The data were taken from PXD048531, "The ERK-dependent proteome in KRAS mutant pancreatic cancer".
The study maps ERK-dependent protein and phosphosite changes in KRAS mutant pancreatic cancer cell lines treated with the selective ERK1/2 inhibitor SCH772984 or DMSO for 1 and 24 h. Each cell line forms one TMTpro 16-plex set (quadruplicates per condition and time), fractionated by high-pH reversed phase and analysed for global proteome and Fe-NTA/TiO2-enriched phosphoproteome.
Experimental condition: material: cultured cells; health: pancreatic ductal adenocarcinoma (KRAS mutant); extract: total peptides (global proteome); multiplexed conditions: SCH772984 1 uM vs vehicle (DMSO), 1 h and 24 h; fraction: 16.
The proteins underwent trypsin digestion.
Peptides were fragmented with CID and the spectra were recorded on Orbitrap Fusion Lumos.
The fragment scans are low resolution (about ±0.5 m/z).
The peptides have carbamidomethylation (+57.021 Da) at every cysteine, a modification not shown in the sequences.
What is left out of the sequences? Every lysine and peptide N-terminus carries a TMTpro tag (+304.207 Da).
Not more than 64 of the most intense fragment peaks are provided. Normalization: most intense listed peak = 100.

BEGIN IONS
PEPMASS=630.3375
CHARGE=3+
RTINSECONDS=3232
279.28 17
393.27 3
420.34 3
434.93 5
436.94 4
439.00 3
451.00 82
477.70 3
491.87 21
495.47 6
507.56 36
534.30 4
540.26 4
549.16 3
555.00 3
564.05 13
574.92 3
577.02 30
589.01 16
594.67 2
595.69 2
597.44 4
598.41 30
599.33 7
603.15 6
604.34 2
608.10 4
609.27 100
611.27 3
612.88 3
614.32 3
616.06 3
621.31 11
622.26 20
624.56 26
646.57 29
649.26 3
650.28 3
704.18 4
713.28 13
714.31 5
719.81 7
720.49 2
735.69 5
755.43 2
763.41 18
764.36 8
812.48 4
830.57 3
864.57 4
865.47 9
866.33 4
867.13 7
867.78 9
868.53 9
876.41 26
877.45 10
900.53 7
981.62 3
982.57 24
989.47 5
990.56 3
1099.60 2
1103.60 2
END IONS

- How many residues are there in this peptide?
  Number of residues: 10.

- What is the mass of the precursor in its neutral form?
  Take the m/z, subtract 1.00728, multiply what remains by 3, and you get 1887.991 Da.

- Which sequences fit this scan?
  * DETIHIYDM(ox)K	99%

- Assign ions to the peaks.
  b1 at 420.34, b5++ at 451.00, y5++ at 495.47, b6++ at 507.56, b2 at 549.16, y6++ at 564.05, b7++ at 589.01, y2 at 598.41, y2 M+1 at 599.33, a3 at 622.26, p-H2O+++ at 624.56, b8++ at 646.57, b3 at 650.28, y3 at 713.28, y3 M+1 at 714.31, b9++ at 719.81, b4 at 763.41, b4 M+1 at 764.36, y4 at 876.41, y4 M+1 at 877.45, b5 at 900.53, y5 at 989.47, y5 M+1 at 990.56

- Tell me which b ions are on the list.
  b1, b2, b3, b4, b5, b6, b7, b8 and b9.

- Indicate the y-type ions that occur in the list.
  y2, y3, y4, y5 and y6.

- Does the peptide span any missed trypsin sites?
  The peptide contains none.

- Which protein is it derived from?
  p21-activated protein kinase-interacting protein 1 (PAK1IP1, Q9NWT1), residues 61 to 70.